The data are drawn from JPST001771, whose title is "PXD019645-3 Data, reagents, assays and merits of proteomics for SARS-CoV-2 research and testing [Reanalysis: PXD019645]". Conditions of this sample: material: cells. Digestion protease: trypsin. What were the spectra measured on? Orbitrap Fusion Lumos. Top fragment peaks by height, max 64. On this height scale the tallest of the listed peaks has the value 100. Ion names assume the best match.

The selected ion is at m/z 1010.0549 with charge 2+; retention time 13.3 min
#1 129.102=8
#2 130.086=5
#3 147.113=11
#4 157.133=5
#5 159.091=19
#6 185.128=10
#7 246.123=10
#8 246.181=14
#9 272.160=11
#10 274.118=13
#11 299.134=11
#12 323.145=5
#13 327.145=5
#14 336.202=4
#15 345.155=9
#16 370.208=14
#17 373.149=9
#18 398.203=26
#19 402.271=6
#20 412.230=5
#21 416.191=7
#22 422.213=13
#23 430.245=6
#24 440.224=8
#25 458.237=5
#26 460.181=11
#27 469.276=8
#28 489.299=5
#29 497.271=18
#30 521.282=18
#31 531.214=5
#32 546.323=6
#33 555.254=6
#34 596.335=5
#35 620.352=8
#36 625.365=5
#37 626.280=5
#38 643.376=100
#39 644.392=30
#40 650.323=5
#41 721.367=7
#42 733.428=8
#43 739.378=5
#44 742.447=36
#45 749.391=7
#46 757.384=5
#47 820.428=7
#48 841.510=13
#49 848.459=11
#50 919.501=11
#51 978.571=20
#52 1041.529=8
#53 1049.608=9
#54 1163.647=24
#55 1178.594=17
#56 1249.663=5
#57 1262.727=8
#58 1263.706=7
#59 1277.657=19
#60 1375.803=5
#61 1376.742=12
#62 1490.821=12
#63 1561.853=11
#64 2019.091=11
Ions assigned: {"y1": 147.113, "y2": 246.181, "y4": 402.271, "y5": 489.299, "y6": 546.323, "y7": 643.376, "y8": 742.447, "y9": 841.510, "y10": 978.571, "y11": 1049.608, "y12": 1163.647, "y13": 1262.727, "y14": 1375.803, "y15": 1490.821, "y16": 1561.853, "b2": 185.128, "b3": 272.160, "b4": 458.237, "b7": 757.384, "b10": 1041.529, "b11": 1178.594, "b12": 1277.657, "b13": 1376.742, "y1-H2O": 129.102, "y1-NH3": 130.086, "y7-H2O": 625.365, "b4-H2O": 440.224, "b7-H2O": 739.378, "a2": 157.133, "a4": 430.245, "a12": 1249.663, "p": 2019.091, "int SW-CO": 246.123, "int SW": 274.118, "int PGSG": 299.134, "int NAH": 323.145, "int ASW-H2O": 327.145, "int HVV": 336.202, "int ASW": 345.155, "int WAD": 373.149, "int PGSGV": 398.203, "int ASWA": 416.191, "int VNAH": 422.213, "int SWAD": 460.181, "int PGSGVV": 497.271, "imm. W": 159.091}
Shortlist: {"IASWADLVNAHVVPGSGVVK": "confident"}
Chemical formula: C92H147N25O26 | Monoisotopic mass: 2018.0949 Da | Precursor error: +0.2 ppm | Bond coverage: 17 of 19 | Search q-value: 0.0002 | Stretches of unproven order: I1-A2, G17-V18